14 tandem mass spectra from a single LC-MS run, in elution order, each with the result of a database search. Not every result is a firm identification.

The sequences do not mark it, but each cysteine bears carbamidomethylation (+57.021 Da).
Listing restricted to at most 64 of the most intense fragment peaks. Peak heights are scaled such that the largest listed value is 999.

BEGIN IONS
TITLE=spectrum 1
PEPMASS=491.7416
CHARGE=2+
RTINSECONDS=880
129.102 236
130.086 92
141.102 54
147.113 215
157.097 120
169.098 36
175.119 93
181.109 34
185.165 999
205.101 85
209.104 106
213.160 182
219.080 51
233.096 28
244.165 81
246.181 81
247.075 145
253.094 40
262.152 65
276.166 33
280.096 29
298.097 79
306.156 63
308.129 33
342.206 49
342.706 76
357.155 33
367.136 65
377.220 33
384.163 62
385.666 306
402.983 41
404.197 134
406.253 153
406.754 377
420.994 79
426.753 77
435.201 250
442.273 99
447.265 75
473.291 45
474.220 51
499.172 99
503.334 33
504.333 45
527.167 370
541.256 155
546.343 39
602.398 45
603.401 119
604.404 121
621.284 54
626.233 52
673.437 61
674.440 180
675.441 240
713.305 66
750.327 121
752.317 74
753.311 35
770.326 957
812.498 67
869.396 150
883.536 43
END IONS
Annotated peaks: 129.102 = y1-H2O, 130.086 = y1-NH3, 147.113 = y1, 157.097 = internal VG, 185.165 = a2, 213.160 = b2, 244.165 = y2, 253.094 = internal N[Deamidated]H, 298.097 = internal HC, 357.155 = y6++, 367.136 = internal GGN[Deamidated]H, 385.666 = y7++, 404.197 = y3, 435.201 = y8++, 541.256 = y4, 713.305 = y6, 770.326 = y7, 869.396 = y8
Rank 1: LVGGN[Deamidated]HCPK (almost certain, 98%)
Chemical formula: C41H67N13O13S | Monoisotopic mass: 981.4702 Da | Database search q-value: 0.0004

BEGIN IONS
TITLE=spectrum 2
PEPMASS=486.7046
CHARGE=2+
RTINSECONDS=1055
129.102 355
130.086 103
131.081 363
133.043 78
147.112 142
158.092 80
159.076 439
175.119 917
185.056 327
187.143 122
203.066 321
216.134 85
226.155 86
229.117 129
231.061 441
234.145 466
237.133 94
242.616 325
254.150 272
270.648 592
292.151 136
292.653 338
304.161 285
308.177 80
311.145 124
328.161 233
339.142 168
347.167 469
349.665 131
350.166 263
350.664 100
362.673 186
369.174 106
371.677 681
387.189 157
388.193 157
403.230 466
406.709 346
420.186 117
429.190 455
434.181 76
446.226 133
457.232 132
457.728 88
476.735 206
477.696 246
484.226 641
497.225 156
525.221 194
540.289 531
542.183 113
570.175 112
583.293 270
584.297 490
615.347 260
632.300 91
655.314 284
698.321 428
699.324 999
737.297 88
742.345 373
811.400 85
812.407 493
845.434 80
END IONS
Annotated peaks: 158.092 = y1-NH3, 175.119 = y1, 203.066 = a2, 231.061 = b2, 270.648 = y4++, 304.161 = y2, 328.161 = y5++, 362.673 = y6-H2O++, 371.677 = y6++, 403.230 = y3, 420.186 = y7-H2O++, 429.190 = y7++, 477.696 = precursor-H2O++, 540.289 = y4, 542.183 = a5, 570.175 = b5, 655.314 = y5, 742.345 = y6
Rank 1: DDSDHVER (almost certain, 99%)
Chemical formula: C37H57N13O18 | Monoisotopic mass: 971.3945 Da | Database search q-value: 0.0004

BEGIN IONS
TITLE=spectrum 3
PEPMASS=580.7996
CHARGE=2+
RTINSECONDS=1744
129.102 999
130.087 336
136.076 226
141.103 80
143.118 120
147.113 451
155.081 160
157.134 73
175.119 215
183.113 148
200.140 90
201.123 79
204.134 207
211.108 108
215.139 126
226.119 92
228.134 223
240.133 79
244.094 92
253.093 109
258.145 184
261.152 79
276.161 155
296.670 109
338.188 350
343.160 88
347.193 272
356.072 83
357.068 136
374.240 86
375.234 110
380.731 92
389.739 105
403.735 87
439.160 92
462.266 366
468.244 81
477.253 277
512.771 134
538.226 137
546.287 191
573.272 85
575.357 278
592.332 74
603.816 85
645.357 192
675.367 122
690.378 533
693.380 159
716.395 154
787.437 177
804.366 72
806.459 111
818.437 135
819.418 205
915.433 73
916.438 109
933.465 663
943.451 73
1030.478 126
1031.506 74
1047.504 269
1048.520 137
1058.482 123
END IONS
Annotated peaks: 175.119 = y1, 200.140 = a2, 211.108 = b2-NH3, 228.134 = b2, 343.160 = b3, 375.234 = y3, 462.266 = y4, 575.357 = y5, 690.378 = y6, 818.437 = y7, 916.438 = y8-NH3, 933.465 = y8, 1030.478 = y9-NH3, 1047.504 = y9
Rank 1: INN[Deamidated]QDISVTR (highly likely, 90%) / INNQ[Deamidated]DISVTR (less likely, 5%)
Chemical formula: C47H81N15O19 | Monoisotopic mass: 1159.5833 Da | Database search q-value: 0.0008 | Organism: Dicentrarchus labrax

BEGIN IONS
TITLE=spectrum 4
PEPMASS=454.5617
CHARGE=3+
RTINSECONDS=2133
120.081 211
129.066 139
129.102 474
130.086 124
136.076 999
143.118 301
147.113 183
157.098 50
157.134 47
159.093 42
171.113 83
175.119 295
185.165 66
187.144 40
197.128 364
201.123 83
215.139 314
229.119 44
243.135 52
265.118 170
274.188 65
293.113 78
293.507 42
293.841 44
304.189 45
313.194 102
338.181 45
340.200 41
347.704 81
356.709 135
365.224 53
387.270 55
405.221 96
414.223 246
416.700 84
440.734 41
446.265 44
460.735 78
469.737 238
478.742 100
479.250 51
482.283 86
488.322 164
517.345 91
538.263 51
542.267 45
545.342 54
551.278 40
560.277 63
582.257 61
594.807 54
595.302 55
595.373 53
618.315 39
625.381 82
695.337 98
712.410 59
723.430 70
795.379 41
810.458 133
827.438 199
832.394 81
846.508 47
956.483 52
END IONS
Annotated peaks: 136.076 = immonium Y, 175.119 = y1, 215.139 = a2, 243.135 = b2, 265.118 = internal YE-CO, 274.188 = y2, 293.113 = internal YE, 304.189 = y5-H2O++, 313.194 = y5++, 347.704 = y6-H2O++, 356.709 = y6++, 387.270 = y3, 405.221 = y7-H2O++, 414.223 = y7++, 469.737 = y8-H2O++, 478.742 = y8++, 488.322 = y4, 560.277 = y9++, 625.381 = y5, 712.410 = y6, 827.438 = y7, 956.483 = y8
Rank 1: EIYEN[Deamidated]SHTLVR (almost certain, 99%)
Chemical formula: C59H92N16O21 | Monoisotopic mass: 1360.6623 Da | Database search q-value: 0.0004 | Organism: Dicentrarchus labrax

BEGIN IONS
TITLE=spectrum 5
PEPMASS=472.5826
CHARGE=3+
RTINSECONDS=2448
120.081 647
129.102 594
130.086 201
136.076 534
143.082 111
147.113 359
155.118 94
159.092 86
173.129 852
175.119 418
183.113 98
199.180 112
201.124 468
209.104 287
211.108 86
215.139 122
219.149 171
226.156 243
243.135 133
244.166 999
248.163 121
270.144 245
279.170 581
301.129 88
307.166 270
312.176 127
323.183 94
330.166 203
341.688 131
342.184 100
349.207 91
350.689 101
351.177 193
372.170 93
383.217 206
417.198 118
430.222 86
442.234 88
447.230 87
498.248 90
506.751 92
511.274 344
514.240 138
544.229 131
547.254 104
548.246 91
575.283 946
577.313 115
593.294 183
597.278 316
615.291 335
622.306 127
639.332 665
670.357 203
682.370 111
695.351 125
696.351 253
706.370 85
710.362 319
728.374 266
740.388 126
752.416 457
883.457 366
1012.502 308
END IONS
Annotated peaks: 173.129 = a2, 175.119 = y1, 183.113 = b2-H2O, 201.124 = b2, 270.144 = b3-H2O, 312.176 = y2, 330.166 = internal SLE, 383.217 = y3, 417.198 = internal SSLE, 442.234 = y7++, 506.751 = y8++, 511.274 = y4, 622.306 = y5-NH3, 639.332 = y5, 752.416 = y6, 883.457 = y7, 1012.502 = y8
Rank 1: LSSLEMIQQAHR with an M+3 precursor (highly likely, 90%)
Chemical formula: C59H101N19O19S | Monoisotopic mass: 1411.7242 Da | Organism: Dicentrarchus labrax

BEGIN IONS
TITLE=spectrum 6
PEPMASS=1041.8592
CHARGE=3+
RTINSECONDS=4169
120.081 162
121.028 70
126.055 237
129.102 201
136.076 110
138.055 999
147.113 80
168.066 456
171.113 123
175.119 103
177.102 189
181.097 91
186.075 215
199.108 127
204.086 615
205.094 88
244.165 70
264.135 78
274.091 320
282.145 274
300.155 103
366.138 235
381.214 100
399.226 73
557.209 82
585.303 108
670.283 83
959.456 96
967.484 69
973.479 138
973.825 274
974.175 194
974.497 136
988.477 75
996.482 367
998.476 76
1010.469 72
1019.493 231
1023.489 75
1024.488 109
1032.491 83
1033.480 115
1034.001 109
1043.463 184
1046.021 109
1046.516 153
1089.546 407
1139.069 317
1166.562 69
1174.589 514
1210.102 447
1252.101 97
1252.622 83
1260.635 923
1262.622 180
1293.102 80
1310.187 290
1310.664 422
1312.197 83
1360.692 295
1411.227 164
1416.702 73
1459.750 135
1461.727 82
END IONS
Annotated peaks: 120.081 = immonium F, 136.076 = immonium Y, 175.119 = y1, 177.102 = a2, 205.094 = b2, 282.145 = internal PTT-H2O, 300.155 = internal PTT, 399.226 = internal PTTV, 585.303 = b6-H2O, 996.482 = y16++, 1046.021 = y17++, 1046.516 = y17++ isotope, 1089.546 = y18++, 1139.069 = y19++, 1174.589 = y20++, 1210.102 = y21++, 1252.101 = y22-NH3++, 1260.635 = y22++, 1310.187 = y23++, 1360.692 = y24++, 1411.227 = y25++, 1459.750 = y26++
Rank 1: GFPTTVTAAVSVPSNREPEGYKYYVFSR with an M+1 precursor (highly likely, 90%)
Chemical formula: C143H212N36O43 | Monoisotopic mass: 3121.5509 Da | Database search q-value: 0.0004 | Organism: Dicentrarchus labrax

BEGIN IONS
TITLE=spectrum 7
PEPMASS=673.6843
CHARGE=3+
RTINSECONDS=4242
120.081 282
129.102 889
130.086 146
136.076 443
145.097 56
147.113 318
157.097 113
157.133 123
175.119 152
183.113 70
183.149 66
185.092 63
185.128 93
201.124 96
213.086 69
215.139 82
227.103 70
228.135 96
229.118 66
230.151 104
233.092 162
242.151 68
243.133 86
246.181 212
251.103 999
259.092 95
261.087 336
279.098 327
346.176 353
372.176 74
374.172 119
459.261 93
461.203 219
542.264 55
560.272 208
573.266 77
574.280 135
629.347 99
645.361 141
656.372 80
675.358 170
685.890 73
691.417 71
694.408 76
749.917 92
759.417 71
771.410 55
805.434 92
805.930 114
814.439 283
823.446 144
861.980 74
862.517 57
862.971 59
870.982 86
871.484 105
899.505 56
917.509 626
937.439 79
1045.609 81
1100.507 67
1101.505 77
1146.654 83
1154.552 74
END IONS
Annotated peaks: 120.081 = immonium F, 129.102 = y1-H2O, 130.086 = y1-NH3, 136.076 = immonium Y, 147.113 = y1, 215.139 = internal IE-CO, 227.103 = internal PE, 230.151 = internal TK, 242.151 = internal LQ, 243.133 = internal IE, 246.181 = y2, 251.103 = a2, 261.087 = b2-H2O, 279.098 = b2, 374.172 = b3-H2O, 459.261 = y8++, 573.266 = internal PEFQA, 629.347 = y11-NH3++, 685.890 = y12-NH3++, 691.417 = y6, 694.408 = y12++, 749.917 = y13++, 805.434 = y14-H2O++, 805.930 = y14-NH3++, 814.439 = y14++, 861.980 = y15-H2O++, 870.982 = y15++, 871.484 = y15++ isotope, 899.505 = y8-H2O, 917.509 = y8, 1045.609 = y9, 1146.654 = y10
Rank 1: DYIEE[Dehydrated]LQTKPEFQAVVK (more likely than not, 70%) / DYIE[Dehydrated]ELQTKPEFQAVVK (less likely, 10%)

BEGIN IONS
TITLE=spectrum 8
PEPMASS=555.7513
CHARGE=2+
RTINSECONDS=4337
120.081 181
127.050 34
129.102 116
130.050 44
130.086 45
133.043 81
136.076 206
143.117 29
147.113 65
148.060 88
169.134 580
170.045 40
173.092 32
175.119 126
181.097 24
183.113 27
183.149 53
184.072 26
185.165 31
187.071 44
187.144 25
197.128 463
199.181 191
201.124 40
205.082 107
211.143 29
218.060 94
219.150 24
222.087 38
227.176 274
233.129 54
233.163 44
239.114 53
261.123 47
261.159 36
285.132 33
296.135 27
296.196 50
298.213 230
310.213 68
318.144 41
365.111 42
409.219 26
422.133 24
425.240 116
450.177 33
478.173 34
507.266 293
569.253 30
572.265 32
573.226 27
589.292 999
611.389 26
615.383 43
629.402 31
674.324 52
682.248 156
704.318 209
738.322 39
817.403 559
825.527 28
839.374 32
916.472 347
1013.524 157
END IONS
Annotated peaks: 130.050 = y1-H2O, 133.043 = immonium C(cam), 136.076 = immonium Y, 148.060 = y1, 187.071 = y2-H2O, 199.181 = a2, 205.082 = y2, 227.176 = b2, 298.213 = b3, 365.111 = y3, 422.133 = y4, 682.248 = y6
Rank 1: LLAMPYGCGE (almost certain, 99%)
Chemical formula: C48H75N11O15S2 | Monoisotopic mass: 1109.4886 Da | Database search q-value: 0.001 | Organism: Dicentrarchus labrax

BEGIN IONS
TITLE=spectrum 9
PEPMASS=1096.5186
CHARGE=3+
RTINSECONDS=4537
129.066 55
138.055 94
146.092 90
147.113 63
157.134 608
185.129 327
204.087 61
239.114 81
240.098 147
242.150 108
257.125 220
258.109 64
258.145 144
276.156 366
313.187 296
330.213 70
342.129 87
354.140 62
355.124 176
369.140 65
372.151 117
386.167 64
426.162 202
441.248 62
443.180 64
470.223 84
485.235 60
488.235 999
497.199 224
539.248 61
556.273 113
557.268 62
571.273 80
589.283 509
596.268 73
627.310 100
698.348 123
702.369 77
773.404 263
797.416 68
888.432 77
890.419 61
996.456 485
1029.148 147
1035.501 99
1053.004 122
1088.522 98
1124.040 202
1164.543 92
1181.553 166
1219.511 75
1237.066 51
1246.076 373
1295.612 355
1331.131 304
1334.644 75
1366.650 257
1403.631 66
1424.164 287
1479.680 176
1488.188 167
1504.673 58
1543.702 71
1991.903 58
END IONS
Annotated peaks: 147.113 = y1, 242.150 = b2, 258.145 = y2-H2O, 276.156 = y2, 485.235 = y8++, 627.310 = b5
Rank 1: QLQQELDKQTTENNNLQYEYSSLQDEK with an M+1 precursor (about even, 50%)

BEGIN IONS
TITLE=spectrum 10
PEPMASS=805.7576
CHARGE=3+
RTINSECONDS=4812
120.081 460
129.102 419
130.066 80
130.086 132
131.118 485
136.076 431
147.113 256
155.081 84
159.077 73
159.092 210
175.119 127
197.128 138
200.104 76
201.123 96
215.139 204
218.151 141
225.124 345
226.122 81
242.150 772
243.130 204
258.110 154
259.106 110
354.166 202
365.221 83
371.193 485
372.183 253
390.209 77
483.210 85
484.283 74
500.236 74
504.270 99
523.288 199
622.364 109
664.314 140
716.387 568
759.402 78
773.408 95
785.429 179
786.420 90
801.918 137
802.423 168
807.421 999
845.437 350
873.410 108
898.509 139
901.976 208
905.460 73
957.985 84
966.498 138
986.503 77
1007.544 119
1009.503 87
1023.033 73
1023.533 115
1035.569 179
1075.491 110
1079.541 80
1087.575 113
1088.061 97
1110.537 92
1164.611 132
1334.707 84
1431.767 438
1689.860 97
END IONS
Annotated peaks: 120.081 = immonium F, 129.102 = y1-H2O, 130.086 = y1-NH3, 136.076 = immonium Y, 147.113 = y1, 155.081 = internal PG, 159.077 = internal GT, 201.123 = y2-NH3, 218.151 = y2, 225.124 = b2-NH3, 242.150 = b2, 258.110 = internal QE, 259.106 = internal SGN, 354.166 = b3-NH3, 365.221 = y3, 371.193 = b3, 484.283 = b4, 500.236 = internal QELE, 523.288 = y5, 622.364 = y6, 716.387 = y13++, 773.408 = y14++, 785.429 = y7, 801.918 = y15++, 802.423 = y15++ isotope, 807.421 = b15-NH3++, 845.437 = y16++, 898.509 = y8, 901.976 = y17++, 957.985 = y18-NH3++, 966.498 = y18++, 1023.033 = y19++, 1023.533 = y19++ isotope, 1035.569 = y9, 1087.575 = y20++, 1164.611 = y10, 1334.707 = y12, 1431.767 = y13, 1689.860 = y16
Rank 1: LQELEISGNPGLEHLYVGTFAK (more likely than not, 75%)

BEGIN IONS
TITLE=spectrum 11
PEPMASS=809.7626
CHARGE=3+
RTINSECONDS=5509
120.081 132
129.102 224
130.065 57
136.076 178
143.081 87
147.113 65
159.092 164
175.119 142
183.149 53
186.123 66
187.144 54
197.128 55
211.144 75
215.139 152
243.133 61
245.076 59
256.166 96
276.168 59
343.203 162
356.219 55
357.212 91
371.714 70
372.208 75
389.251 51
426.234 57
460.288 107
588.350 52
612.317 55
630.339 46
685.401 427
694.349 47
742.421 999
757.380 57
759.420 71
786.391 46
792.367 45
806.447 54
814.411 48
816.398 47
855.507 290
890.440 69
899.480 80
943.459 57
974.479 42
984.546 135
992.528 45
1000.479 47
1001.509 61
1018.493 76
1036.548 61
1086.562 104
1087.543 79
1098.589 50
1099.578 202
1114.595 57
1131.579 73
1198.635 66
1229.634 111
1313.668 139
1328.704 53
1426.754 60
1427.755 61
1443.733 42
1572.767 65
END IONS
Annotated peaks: 143.081 = b2, 159.092 = immonium W, 175.119 = y1, 186.123 = y3-H2O++, 187.144 = internal IT-CO, 197.128 = internal IT-H2O, 215.139 = internal IT, 243.133 = internal EI, 245.076 = internal N[Deamidated]E, 256.166 = b3, 276.168 = y2, 343.203 = y6++, 357.212 = b4, 371.714 = y7++, 389.251 = y3, 426.234 = b5-H2O, 460.288 = y4, 588.350 = y5, 612.317 = b6-H2O, 685.401 = y6, 742.421 = y7, 806.447 = y15++, 816.398 = b7, 855.507 = y8, 899.480 = y16++, 984.546 = y9, 992.528 = y17++, 1001.509 = b9, 1086.562 = y19++, 1099.578 = y10, 1114.595 = b10, 1198.635 = y11, 1229.634 = b11, 1313.668 = y12, 1328.704 = b12, 1426.754 = y13, 1427.755 = y13 isotope, 1443.733 = b13, 1572.767 = b14
Rank 1: AAITSWWGKIDVN[Deamidated]EIGPQALTR (almost certain, 99%)
Chemical formula: C110H171N29O33 | Monoisotopic mass: 2426.2594 Da | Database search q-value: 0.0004 | Organism: Dicentrarchus labrax

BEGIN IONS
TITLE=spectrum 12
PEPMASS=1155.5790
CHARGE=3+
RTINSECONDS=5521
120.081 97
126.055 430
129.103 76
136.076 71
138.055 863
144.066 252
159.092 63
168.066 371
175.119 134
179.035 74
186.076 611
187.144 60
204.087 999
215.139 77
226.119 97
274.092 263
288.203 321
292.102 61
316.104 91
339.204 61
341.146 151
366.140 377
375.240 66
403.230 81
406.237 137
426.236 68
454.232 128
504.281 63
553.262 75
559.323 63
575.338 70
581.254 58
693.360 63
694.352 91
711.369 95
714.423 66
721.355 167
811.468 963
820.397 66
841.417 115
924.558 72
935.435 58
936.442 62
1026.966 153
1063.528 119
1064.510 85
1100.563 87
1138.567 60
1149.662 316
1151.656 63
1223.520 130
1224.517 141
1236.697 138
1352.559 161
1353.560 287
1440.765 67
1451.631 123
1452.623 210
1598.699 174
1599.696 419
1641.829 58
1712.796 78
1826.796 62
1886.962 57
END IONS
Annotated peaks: 120.081 = immonium F, 175.119 = y1, 187.144 = a2, 215.139 = b2, 339.204 = internal PQL, 375.240 = y3, 406.237 = y7++, 426.236 = internal SPQL, 504.281 = y4, 575.338 = y10++, 714.423 = y6, 811.468 = y7, 841.417 = b8-H2O, 924.558 = y8, 1149.662 = y10, 1236.697 = y11, 1440.765 = y13, 1641.829 = y16
Rank 1: TIMSEPTVRM[Oxidation]VTGSSARGGSGFSPQLPPIETVR with an M+3 precursor (more likely than not, 65%) / TIM[Oxidation]SEPTVRMVTGSSARGGSGFSPQLPPIETVR with an M+3 precursor (less likely, 25%)
Organism: Dicentrarchus labrax

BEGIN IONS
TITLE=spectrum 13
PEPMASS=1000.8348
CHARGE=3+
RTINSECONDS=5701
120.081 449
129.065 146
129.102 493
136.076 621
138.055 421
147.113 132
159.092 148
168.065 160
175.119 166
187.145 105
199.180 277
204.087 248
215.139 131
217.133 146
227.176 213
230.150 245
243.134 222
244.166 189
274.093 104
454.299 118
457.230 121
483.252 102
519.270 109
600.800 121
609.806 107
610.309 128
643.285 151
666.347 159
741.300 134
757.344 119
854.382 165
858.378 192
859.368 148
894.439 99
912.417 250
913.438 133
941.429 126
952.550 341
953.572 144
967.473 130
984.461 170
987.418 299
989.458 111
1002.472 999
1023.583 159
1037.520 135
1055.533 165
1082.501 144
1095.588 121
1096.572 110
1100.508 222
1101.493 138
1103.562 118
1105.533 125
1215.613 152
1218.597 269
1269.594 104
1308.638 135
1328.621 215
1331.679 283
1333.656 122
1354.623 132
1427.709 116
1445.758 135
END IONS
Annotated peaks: 136.076 = immonium Y, 199.180 = a2, 227.176 = b2, 457.230 = internal LEVD, 483.252 = y4, 519.270 = b10-H2O++, 600.800 = b11-H2O++, 609.806 = b11++, 610.309 = b11++ isotope, 643.285 = y5, 666.347 = b12++, 757.344 = y6, 858.378 = y7, 987.418 = y8, 1037.520 = b10-H2O, 1055.533 = b10, 1082.501 = y9-H2O, 1100.508 = y9, 1218.597 = b11, 1328.621 = y11, 1331.679 = b12, 1427.709 = y12
Rank 1: IITKPDGDNTYILEVDLLETNCHVLD (highly likely, 90%)
Chemical formula: C131H210N32O46S | Monoisotopic mass: 2999.4798 Da | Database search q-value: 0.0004

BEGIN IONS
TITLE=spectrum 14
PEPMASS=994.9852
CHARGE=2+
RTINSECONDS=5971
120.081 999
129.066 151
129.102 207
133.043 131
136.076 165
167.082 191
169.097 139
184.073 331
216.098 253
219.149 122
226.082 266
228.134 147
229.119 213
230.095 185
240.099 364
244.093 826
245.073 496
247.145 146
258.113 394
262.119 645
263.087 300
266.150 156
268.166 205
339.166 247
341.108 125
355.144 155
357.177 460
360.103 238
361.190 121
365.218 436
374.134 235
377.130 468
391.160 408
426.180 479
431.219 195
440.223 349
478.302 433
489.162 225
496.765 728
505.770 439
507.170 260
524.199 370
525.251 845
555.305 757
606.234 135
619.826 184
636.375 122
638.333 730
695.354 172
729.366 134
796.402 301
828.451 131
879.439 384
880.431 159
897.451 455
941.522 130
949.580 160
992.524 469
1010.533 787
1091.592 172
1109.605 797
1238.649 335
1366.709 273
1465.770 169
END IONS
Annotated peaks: 120.081 = immonium F, 133.043 = a1, 169.097 = internal PA, 216.098 = internal NE-CO, 219.149 = internal VF-CO, 226.082 = internal NE-H2O, 228.134 = internal QV, 229.119 = internal VE, 230.095 = a2, 244.093 = internal NE, 245.073 = y2-H2O, 247.145 = internal VF, 262.119 = internal FN, 263.087 = y2, 266.150 = internal PPA, 268.166 = internal PAV, 339.166 = internal VEQ-H2O, 355.144 = b3, 357.177 = internal VEQ, 360.103 = y3-NH3, 361.190 = internal VFN, 365.218 = internal PPAV, 377.130 = y3, 391.160 = internal FNE, 426.180 = b4, 478.302 = internal PPAVI, 507.170 = y4-NH3, 524.199 = y4, 525.251 = b5, 606.234 = y5-NH3, 638.333 = b6, 695.354 = b7, 796.402 = b8, 879.439 = b9-H2O, 897.451 = b9, 992.524 = b10-H2O, 1010.533 = b10, 1091.592 = b11-H2O, 1109.605 = b11, 1238.649 = b12, 1366.709 = b13, 1465.770 = b14
Rank 1: CPPAVIGTTLVEQVFNED (almost certain, 99%)
Chemical formula: C87H137N21O30S | Monoisotopic mass: 1987.9561 Da | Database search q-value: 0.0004 | Organism: Dicentrarchus labrax

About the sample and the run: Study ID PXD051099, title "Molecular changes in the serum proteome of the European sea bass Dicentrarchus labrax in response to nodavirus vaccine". Origin (species): Dicentrarchus labrax. Recorded for this sample: material: blood serum. The protein sample was treated with trypsin for digestion. Acquired on Orbitrap Exploris 480.